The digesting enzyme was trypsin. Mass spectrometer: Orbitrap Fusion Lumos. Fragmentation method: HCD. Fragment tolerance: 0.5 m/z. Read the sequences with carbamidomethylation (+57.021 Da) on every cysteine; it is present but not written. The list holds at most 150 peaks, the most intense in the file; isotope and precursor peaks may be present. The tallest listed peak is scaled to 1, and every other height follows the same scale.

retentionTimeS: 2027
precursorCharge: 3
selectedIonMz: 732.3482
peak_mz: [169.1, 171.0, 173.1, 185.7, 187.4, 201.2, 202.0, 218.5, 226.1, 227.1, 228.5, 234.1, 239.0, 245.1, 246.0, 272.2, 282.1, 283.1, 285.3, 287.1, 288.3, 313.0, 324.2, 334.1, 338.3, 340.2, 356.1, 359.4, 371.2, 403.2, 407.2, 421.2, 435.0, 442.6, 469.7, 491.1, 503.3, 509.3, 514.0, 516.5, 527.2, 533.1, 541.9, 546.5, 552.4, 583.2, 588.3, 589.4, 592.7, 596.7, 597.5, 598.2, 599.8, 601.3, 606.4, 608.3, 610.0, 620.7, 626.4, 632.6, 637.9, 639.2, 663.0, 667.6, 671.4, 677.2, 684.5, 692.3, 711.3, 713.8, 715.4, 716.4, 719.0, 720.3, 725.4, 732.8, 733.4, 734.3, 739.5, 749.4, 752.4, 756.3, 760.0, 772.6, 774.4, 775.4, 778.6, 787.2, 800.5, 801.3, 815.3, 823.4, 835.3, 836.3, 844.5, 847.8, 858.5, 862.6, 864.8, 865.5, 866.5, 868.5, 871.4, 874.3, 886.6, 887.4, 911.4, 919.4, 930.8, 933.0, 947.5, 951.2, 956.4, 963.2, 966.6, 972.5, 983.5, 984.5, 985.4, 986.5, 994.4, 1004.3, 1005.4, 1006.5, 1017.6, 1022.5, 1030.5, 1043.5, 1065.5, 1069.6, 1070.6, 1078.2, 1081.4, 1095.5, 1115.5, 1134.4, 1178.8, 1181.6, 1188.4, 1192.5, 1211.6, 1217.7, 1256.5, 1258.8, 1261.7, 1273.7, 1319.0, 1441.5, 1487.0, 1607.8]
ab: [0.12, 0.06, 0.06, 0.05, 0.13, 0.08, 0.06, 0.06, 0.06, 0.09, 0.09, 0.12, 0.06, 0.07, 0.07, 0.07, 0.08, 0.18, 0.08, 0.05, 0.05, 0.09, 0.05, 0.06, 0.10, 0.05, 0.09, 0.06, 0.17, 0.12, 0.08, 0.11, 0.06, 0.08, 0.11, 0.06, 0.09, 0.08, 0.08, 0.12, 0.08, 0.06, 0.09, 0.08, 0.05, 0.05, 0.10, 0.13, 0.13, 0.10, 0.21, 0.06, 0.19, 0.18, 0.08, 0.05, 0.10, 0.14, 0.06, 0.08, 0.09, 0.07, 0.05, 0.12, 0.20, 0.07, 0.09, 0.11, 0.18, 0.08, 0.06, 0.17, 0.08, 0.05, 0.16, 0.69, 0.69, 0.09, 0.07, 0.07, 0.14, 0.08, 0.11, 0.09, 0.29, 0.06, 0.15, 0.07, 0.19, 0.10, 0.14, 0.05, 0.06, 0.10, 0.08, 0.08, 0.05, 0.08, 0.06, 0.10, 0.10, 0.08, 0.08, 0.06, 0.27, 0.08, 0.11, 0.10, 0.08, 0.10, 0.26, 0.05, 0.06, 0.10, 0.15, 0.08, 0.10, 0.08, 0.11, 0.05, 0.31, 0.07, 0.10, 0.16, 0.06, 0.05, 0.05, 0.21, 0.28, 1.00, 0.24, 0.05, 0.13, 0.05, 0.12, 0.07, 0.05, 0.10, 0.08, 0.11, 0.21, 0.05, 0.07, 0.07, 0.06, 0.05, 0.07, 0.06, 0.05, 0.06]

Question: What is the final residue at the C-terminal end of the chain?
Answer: Arginine, symbol R.

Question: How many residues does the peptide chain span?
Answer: 18 residues.

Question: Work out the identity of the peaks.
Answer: 994.4 (y7), 774.4 (y5), 886.6 (b8), 711.3 (b13^2), 601.3 (b11^2), 815.3 (b7), 1081.4 (y8), 985.4 (b9), 588.3 (y4), 919.4 (y6-18), 983.5 (y16^2), 338.3 (y2), 933.0 (y15^2), 868.5 (b8-18), 775.4 (y5 isotope), 1607.8 (b14), 986.5 (b9 isotope)

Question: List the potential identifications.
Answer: TQTHEAFAVESGYWHLYR (confidence 99%)

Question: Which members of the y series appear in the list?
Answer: y2, y4, y5, y7, y8, y15 and y16.

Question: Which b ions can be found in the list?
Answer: b7, b8, b9, b11, b13 and b14.

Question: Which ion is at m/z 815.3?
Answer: Ion b7 is the peak at m/z 815.3: the first 7 residues (TQTHEAF), charge 1+.

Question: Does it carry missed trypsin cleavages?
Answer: No site was missed.